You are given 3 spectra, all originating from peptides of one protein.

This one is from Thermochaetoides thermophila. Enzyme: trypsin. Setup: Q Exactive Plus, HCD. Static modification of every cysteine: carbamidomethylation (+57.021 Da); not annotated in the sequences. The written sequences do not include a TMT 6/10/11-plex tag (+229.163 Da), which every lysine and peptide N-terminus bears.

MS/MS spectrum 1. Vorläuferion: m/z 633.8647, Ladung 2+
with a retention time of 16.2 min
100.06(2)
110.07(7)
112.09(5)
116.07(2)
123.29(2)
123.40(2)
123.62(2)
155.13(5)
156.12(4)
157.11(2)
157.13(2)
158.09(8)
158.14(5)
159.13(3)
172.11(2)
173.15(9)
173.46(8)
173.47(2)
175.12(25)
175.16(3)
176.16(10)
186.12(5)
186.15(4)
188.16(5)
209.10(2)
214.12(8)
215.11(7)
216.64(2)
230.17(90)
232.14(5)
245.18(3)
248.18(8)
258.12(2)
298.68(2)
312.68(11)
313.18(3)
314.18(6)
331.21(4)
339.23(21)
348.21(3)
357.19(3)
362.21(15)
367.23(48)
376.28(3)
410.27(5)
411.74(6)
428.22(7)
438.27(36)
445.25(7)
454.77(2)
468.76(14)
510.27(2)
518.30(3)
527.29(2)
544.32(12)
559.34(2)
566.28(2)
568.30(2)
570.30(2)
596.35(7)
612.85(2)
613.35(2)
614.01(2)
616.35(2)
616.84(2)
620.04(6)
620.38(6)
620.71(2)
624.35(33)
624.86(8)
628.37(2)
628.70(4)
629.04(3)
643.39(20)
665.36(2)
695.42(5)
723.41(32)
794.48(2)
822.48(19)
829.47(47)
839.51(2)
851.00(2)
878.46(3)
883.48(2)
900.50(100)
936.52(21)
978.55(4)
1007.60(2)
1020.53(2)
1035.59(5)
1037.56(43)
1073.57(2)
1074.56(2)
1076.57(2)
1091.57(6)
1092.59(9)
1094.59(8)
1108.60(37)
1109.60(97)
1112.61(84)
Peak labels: 175.12 (y1 +R), 232.14 (y2 +G), 331.21 (y3 +V), 445.25 (y4 +N), 544.32 (y5 +V), 643.39 (y6 +V), 829.47 (y7 +W), 900.50 (y8 +A), 367.23 (b1 +H), 438.27 (b2 +A), 624.35 (b3 +W), 723.41 (b4 +V), 362.21 (b4(2+)), 822.48 (b5 +V), 411.74 (b5(2+)), 936.52 (b6 +N), 468.76 (b6(2+)), 1035.59 (b7 +V), 518.30 (b7(2+)), 157.11 (y1-H2O), 158.09 (y1-NH3), 215.11 (y2-NH3), 314.18 (y3-NH3), 428.22 (y4-NH3), 527.29 (y5-NH3), 883.48 (y8-NH3), 339.23 (a1), 410.27 (a2), 596.35 (a3), 695.42 (a4), 1007.60 (a7), 624.86 (precursor-H2O(2+)), 186.12 (internal VN-CO), 214.12 (internal VN), 258.12 (internal AW), 313.18 (internal VVN), 357.19 (internal AWV), 110.07 (immonium H), 112.09 (immonium R-NH3), 230.17 (cleaved tag)
Best candidate: HAWVVNVGR [almost certain]

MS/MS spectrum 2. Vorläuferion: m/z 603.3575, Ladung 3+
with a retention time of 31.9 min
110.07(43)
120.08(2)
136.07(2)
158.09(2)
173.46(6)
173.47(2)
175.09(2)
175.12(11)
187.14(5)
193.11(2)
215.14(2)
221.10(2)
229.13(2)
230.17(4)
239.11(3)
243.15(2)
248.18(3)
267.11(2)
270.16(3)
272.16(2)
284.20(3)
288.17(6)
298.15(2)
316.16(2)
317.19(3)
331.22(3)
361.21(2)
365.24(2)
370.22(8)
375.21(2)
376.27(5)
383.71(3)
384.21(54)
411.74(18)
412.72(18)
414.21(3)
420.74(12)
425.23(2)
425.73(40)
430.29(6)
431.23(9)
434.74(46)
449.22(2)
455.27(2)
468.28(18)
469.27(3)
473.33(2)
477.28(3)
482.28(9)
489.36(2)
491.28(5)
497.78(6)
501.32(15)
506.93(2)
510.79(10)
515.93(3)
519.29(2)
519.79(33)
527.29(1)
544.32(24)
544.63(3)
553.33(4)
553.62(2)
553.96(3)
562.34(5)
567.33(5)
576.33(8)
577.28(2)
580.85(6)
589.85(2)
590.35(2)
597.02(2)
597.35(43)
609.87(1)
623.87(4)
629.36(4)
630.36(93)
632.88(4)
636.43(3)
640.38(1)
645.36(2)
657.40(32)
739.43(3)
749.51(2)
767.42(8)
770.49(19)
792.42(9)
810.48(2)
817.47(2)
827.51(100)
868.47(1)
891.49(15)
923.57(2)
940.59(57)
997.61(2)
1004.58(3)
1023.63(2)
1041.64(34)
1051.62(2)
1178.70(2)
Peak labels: 175.12 (y1 +R), 317.19 (y3 +AA), 431.23 (y4 +N), 544.32 (y5 +L), 657.40 (y6 +L), 770.49 (y7 +L), 827.51 (y8 +G), 940.59 (y9 +L), 1041.64 (y10 +T), 1178.70 (y11 +H), 589.85 (y11(2+)), 739.43 (y14(2+) +VAE), 331.22 (b1 +T), 430.29 (b2 +V), 501.32 (b3 +A), 630.36 (b4 +E), 767.42 (b5 +H), 384.21 (b5(2+)), 868.47 (b6 +T), 434.74 (b6(2+)), 491.28 (b7(2+) +L), 519.79 (b8(2+) +G), 576.33 (b9(2+) +L), 632.88 (b10(2+) +L), 158.09 (y1-NH3), 229.13 (y2-NH3), 414.21 (y4-NH3), 527.29 (y5-NH3), 640.38 (y6-NH3), 810.48 (y8-NH3), 923.57 (y9-NH3), 1023.63 (y10-H2O), 580.85 (y11-H2O(2+)), 375.21 (b5-H2O(2+)), 425.73 (b6-H2O(2+)), 482.28 (b7-H2O(2+)), 510.79 (b8-H2O(2+)), 567.33 (b9-H2O(2+)), 623.87 (b10-H2O(2+)), 473.33 (a3), 597.35 (precursor-H2O(3+)), 187.14 (internal TL-CO), 215.14 (internal TL), 221.10 (internal HT-H2O), 239.11 (internal HT), 267.11 (internal EH), 272.16 (internal TLG), 284.20 (internal LGL), 110.07 (immonium H), 230.17 (cleaved tag), 590.35 (y11(2+) M+1)
Best candidate: TVAEHTLGLLLNAAR [almost certain]

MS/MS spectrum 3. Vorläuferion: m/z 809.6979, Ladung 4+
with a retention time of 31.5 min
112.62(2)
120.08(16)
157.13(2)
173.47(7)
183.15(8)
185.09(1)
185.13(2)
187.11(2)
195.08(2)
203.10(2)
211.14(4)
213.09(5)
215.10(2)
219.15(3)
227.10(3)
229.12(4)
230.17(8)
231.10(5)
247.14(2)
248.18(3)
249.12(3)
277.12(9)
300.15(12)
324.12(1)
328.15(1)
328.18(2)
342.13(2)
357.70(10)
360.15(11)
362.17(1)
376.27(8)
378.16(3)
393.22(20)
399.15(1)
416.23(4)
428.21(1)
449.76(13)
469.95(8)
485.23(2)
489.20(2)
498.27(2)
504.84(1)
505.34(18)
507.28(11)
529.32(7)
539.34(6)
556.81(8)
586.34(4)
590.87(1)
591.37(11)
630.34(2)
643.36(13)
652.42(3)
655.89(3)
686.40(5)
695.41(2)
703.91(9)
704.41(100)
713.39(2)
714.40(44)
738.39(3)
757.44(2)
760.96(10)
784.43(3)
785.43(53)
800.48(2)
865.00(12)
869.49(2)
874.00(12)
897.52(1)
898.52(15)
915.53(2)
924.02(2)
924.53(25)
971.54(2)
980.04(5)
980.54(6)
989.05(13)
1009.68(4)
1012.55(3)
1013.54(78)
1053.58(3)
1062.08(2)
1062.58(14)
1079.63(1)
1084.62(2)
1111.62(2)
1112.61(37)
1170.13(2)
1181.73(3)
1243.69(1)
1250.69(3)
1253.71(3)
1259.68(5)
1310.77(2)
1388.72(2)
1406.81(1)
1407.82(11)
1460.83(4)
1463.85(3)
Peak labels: 376.27 (y1 +K), 539.34 (y2 +Y), 652.42 (y3 +L), 1009.68 (y4 +K), 505.34 (y4(2+)), 1181.73 (y6 +GD), 591.37 (y6(2+)), 1310.77 (y7 +E), 655.89 (y7(2+)), 1407.82 (y8 +P), 704.41 (y8(2+)), 469.95 (y8(3+)), 760.96 (y9(2+) +L), 874.00 (y11(2+) +EP), 924.53 (y12(2+) +T), 989.05 (y13(2+) +E), 1062.58 (y14(2+) +F), 416.23 (b2 +GE), 529.32 (b3 +I), 586.34 (b4 +G), 643.36 (b5 +G), 714.40 (b6 +A), 785.43 (b7 +A), 898.52 (b8 +L), 1013.54 (b9 +D), 1112.61 (b10 +V), 1259.68 (b11 +F), 1388.72 (b12 +E), 695.41 (y8-H2O(2+)), 800.48 (y10-H2O(2+)), 865.00 (y11-H2O(2+)), 980.04 (y13-H2O(2+)), 980.54 (y13-NH3(2+)), 1053.58 (y14-H2O(2+)), 686.40 (a6), 757.44 (a7), 1084.62 (a10), 157.13 (internal AL-CO), 183.15 (internal PL-CO), 185.13 (internal AL), 187.11 (internal DV-CO), 203.10 (internal ET-CO), 211.14 (internal PL), 213.09 (internal ET-H2O), 215.10 (internal DV), 219.15 (internal VF-CO), 227.10 (internal EP), 229.12 (internal LD), 231.10 (internal ET), 247.14 (internal VF), 249.12 (internal FE-CO), 277.12 (internal FE), 300.15 (internal EIG), 328.15 (internal TEP), 328.18 (internal LDV), 360.15 (internal FET-H2O), 362.17 (internal DVF), 378.16 (internal FET), 399.15 (internal PEGD), 869.49 (internal PEGDKL), 120.08 (immonium F), 230.17 (cleaved tag)
Best candidate: GEIGGAALDVFETEPLPEGDKLYK [almost certain]

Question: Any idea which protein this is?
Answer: D-isomer specific 2-hydroxyacid dehydrogenase NAD-binding domain-containing protein (CTHT_0064520, G0SEP8, Chaetomium thermophilum).

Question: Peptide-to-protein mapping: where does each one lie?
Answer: TVAEHTLGLLLNAAR (99-113), HAWVVNVGR (230-238), GEIGGAALDVFETEPLPEGDKLYK (254-277).

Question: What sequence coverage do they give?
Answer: Coverage = 48/316 residues = 15%.